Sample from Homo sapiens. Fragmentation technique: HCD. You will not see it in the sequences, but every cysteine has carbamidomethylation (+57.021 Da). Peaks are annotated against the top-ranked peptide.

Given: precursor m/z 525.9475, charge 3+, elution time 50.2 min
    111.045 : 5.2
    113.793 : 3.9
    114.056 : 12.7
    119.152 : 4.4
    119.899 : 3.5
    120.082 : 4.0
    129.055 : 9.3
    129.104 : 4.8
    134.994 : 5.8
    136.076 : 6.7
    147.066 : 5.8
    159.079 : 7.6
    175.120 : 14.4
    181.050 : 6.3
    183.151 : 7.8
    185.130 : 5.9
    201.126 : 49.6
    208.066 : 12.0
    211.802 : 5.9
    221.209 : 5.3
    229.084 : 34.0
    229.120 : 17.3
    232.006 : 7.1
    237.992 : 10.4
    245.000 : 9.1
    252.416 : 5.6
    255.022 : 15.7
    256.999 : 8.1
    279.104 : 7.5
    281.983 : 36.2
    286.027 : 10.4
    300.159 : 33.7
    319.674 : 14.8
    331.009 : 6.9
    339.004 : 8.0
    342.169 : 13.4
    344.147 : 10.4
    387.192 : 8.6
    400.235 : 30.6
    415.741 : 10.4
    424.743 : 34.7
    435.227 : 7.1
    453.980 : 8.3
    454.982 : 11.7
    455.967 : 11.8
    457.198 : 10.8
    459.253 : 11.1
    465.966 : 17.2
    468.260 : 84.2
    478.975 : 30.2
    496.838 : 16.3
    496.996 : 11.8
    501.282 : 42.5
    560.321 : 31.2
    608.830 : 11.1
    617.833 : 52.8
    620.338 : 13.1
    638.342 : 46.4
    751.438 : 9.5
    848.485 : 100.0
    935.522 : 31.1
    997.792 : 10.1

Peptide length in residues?
It has 14 residues.

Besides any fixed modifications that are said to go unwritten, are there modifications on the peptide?
Yes, the peptide bears acetylation on the N-terminus.

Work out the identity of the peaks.
y1 +R: 175.120
y3 +PQ: 400.235
y4 +T: 501.282
y5 +H: 638.342
y5^2: 319.674
y6 +I: 751.438
y7 +P: 848.485
y7^2: 424.743
y8 +S: 935.522
y8^2: 468.260
y10^2 +AL: 560.321
y11^2 +D: 617.833
b1 +(ac)-A: 114.056
b2 +D: 229.084
b3 +L: 342.169
b4 +D: 457.198
y5-18: 620.338
y7-18^2: 415.741
y8-18^2: 459.253
y11-18^2: 608.830
int(AL): 185.130
int(LS): 201.126
int(DL): 229.120
int(LDA): 300.159
int(DLD): 344.147
int(DALS): 387.192

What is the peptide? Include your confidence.
1. (ac)-ADLDALSPIHTPQR (confidence 99%)

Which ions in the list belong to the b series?
b1, b2, b3 and b4.

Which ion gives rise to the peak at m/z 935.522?
m/z 935.522 is due to y8, that is, the last 8 residues (SPIHTPQR), charge 1+.

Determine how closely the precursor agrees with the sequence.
+9.8 ppm, based on a calculated m/z of 525.9424.